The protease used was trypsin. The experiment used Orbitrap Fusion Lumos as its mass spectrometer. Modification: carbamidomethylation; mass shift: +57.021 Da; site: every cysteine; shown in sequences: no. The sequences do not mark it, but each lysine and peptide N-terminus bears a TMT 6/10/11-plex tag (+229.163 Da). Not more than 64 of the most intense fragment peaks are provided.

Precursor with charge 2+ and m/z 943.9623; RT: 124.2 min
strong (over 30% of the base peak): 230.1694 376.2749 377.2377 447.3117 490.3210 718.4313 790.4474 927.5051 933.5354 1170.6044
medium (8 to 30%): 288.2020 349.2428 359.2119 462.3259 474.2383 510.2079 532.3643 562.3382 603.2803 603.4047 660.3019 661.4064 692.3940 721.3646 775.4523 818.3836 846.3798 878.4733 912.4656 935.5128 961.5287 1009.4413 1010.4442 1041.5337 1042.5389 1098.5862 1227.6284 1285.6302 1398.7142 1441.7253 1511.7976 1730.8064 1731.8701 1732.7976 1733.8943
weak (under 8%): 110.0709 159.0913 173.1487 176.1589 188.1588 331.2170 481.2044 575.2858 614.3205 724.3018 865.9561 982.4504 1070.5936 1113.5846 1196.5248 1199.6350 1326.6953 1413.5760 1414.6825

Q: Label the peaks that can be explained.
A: 376.2749 (y1), 532.3643 (y3), 692.3940 (y4), 878.4733 (y5), 1041.5337 (y6), 359.2119 (b1), 474.2383 (b2), 603.2803 (b3), 660.3019 (b4), 846.3798 (b5), 1009.4413 (b6), 331.2170 (a1), 575.2858 (a3), 818.3836 (a5), 159.0913 (immonium W), 230.1694 (tag ion), 1042.5389 (y6 13C)

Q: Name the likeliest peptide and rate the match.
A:
* EDEGWYWCGVK | 0.99